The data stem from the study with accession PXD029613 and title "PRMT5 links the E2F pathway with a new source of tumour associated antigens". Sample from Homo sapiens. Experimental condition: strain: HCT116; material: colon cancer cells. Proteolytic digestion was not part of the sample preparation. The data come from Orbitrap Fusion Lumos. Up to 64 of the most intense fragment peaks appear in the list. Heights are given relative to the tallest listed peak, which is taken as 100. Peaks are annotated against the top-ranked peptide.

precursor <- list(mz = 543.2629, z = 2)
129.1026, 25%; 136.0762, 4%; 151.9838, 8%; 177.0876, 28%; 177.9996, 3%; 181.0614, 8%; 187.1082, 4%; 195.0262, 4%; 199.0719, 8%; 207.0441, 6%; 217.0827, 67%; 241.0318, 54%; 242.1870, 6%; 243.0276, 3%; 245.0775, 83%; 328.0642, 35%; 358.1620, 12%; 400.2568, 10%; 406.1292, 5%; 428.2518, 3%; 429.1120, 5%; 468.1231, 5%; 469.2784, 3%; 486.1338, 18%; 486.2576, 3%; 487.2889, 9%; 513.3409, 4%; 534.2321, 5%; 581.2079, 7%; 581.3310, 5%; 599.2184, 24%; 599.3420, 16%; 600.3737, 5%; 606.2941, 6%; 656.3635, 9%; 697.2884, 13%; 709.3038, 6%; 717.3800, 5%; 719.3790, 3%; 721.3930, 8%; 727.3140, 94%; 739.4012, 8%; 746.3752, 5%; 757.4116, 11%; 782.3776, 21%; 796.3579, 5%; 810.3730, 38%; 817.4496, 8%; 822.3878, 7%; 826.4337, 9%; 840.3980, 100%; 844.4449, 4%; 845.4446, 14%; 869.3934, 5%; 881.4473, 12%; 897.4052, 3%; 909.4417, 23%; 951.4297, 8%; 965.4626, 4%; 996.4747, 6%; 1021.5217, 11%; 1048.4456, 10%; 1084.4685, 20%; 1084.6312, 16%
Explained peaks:
136.0762 Imm-Y
177.0876 y2
406.1292 b3
697.2884 b5
746.3752 b6-CH4SO
782.3776 a6
810.3730 b6
845.4446 b7-CH4SO
881.4473 a7
909.4417 b7
996.4747 b8
Suggested sequence: M[Oxidation]EEKYIVSA
Est. probability: 0.90
Competing matches: nothing close
PTMs: oxidation on M1
Calculated mass: 1084.5111 Da
Precursor error: +0.2 ppm